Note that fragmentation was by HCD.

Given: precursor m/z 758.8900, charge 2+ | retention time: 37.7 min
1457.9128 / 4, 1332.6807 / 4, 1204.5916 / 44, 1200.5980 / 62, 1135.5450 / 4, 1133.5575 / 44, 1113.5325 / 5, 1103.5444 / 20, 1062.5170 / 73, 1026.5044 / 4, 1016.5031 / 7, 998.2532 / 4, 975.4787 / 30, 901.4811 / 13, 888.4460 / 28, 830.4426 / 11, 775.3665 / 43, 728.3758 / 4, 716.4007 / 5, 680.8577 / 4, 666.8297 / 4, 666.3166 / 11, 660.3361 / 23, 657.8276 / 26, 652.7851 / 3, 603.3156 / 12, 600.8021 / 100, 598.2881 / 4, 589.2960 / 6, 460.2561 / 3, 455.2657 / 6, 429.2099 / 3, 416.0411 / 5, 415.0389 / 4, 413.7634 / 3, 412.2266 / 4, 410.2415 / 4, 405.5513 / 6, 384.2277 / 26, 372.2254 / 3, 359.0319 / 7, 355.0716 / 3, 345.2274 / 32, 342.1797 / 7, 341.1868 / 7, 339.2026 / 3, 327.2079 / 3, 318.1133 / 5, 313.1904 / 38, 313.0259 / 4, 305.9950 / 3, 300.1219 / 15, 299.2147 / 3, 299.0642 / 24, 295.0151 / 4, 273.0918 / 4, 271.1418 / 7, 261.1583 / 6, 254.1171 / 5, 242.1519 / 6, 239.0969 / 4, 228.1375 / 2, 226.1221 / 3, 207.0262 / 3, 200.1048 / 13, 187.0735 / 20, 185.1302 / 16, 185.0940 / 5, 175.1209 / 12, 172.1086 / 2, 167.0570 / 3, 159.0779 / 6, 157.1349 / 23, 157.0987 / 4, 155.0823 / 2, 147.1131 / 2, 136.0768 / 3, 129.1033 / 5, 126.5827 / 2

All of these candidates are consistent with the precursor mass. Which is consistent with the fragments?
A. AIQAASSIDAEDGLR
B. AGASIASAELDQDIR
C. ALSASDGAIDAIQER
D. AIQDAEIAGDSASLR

Answer: A

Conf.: near certain, 99%
Fragment assignments:
157.1349	a2+
159.0779	internal-AS
172.1086	internal-QA-CO
175.1209	y1+
185.1302	b2+
187.0735	internal-DA
200.1048	internal-QA
242.1519	internal-IQ
271.1418	internal-QAA
313.1904	b3+
345.2274	y3+
384.2277	b4+
455.2657	b5+
460.2561	y4+
589.2960	y5+
657.8276	y13-H2O++
660.3361	y6+
666.8297	y13++
775.3665	y7+
888.4460	y8+
975.4787	y9+
1062.5170	y10+
1133.5575	y11+
1204.5916	y12+